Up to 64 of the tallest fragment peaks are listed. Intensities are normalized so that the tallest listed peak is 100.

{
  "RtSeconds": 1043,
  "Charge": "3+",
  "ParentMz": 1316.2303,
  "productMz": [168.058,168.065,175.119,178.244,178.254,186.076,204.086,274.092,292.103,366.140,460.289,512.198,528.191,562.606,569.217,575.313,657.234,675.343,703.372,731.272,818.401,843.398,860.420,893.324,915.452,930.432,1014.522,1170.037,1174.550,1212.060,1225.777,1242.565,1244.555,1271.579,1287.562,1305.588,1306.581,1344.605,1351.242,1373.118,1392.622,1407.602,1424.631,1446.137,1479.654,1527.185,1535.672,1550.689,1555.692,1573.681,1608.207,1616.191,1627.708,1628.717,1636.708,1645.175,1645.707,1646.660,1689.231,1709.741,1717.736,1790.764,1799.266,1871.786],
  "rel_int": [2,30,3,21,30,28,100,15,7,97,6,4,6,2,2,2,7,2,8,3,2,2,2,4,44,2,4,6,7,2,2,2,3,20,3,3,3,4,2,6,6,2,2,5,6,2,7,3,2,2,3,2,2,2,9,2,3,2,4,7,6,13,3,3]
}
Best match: GLTFQQNASSMC(cam)VPDQDTAIR plus an N-glycan near 1607 Da; its composition is open, taking the precursor as the M+1 isotope peak (highly likely, 90%)
Precursor neutral mass: 3945.669 Da
Marked peaks:
- ox HexNAc-2H2O, 168.065
- y1, 175.119
- ox HexNAc-H2O, 186.076
- ox HexNAc, 204.086
- ox HexHexNAc, 366.140
- y4, 460.289
- ox HexHexNAcFuc, 512.198
- ox Hex2HexNAc, 528.191
- y5, 575.313
- b6, 675.343
- y6, 703.372
- y7, 818.401
- b8-NH3, 843.398
- b8, 860.420
- y8, 915.452
- b9-NH3, 930.432
- y9, 1014.522
- Y0++, 1170.037
- y10, 1174.550
- Y1++, 1271.579
- y11, 1305.588
- y11 13C, 1306.581
- Y1+Fuc++, 1344.605
- Y2++, 1373.118
- y12, 1392.622
- b13-NH3, 1407.602
- b13, 1424.631
- Y2+Fuc++, 1446.137
- y13, 1479.654
- y14, 1550.689
- Y5++, 1616.191
- b15, 1636.708

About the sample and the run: The specimen is from Homo sapiens. Cleaved with trypsin. Mass spectrometer: Orbitrap Fusion Lumos. Fragmentation method: HCD.